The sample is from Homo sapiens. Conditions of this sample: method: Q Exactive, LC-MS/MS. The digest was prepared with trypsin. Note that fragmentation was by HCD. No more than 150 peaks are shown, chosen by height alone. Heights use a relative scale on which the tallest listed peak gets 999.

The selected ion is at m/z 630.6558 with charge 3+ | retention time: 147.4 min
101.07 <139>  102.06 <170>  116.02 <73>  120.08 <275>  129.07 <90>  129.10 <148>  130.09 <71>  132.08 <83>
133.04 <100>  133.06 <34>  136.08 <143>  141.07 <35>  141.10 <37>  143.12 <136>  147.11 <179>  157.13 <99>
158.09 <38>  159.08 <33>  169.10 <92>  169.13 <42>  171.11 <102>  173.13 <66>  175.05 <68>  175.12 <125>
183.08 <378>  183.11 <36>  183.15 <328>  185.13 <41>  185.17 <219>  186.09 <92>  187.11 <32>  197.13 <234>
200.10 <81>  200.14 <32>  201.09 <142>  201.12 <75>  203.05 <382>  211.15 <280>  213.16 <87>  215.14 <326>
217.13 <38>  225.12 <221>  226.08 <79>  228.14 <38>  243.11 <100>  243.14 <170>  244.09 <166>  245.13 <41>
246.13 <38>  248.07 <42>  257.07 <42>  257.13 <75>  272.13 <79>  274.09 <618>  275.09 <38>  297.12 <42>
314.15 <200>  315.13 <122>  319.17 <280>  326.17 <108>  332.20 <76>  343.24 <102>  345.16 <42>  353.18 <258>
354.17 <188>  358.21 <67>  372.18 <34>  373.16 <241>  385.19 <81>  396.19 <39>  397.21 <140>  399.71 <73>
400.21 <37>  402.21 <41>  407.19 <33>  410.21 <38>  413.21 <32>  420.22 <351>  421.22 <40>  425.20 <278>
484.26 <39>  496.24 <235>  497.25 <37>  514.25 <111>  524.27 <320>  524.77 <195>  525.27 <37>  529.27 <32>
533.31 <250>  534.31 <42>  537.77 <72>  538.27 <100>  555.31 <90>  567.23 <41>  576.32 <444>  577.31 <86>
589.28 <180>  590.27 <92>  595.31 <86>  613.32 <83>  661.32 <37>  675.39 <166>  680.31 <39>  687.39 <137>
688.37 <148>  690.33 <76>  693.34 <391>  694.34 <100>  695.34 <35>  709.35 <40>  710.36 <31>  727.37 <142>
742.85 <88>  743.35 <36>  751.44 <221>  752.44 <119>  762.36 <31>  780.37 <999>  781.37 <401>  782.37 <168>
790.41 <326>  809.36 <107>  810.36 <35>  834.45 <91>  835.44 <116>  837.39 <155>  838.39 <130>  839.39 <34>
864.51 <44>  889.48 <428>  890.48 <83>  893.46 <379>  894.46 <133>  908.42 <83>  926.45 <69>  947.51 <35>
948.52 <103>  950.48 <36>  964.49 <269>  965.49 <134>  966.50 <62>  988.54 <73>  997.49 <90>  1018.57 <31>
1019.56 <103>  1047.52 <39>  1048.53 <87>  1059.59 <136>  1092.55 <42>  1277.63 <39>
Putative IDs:
* Q[Deamidated]LEAAVGGAQALSC[Carbamidomethyl]LTGSR | 0.99
Elemental formula: C77H132N24O29S
Monoisotopic mass: 1888.9313 Da
Error: +7.6 ppm
Intensity explained: 39%
Backbone bonds with an ion: 14 of 18
Source protein: Xylulose kinase (XYLB, O75191)
Position in protein: 148-166
Measured neutral mass: 1888.946 Da
Residues whose order the peaks leave open: Q1-L2, G17-S18
Matched peaks:
780.37  y7
781.37  y7 13C
693.34  y6
893.46  y8
420.22  y4
215.14  a2
319.17  y3
425.20  b4-H2O
964.49  y9
533.31  y5
496.24  b5-H2O
225.12  b2-H2O
314.15  internal GGAQ
354.17  b3-H2O
243.14  b2
102.06  a1
782.37  y7 13C2
727.37  b8
101.07  imm(Q)
965.49  y9 13C
894.46  y8 13C
175.12  y1
514.25  b5
694.34  y6 13C
538.27  y10-NH3 2+
133.04  imm(C(cam))
186.09  internal GGA
997.49  b11
595.31  b6-H2O
613.32  b6
272.13  internal EAA
257.13  internal GAQ
537.77  y10-H2O 2+
926.45  b10
966.50  y9 13C2
534.31  y5 13C
1092.55  y10
402.21  y4-H2O
245.13  y2-NH3
709.35  b8-H2O
421.22  y4 13C
1277.63  y13
228.14  internal AVG
158.09  y1-NH3
497.25  b5-H2O 13C
695.34  y6 13C2
372.18  b3
762.36  y7-H2O
710.36  b8-H2O 13C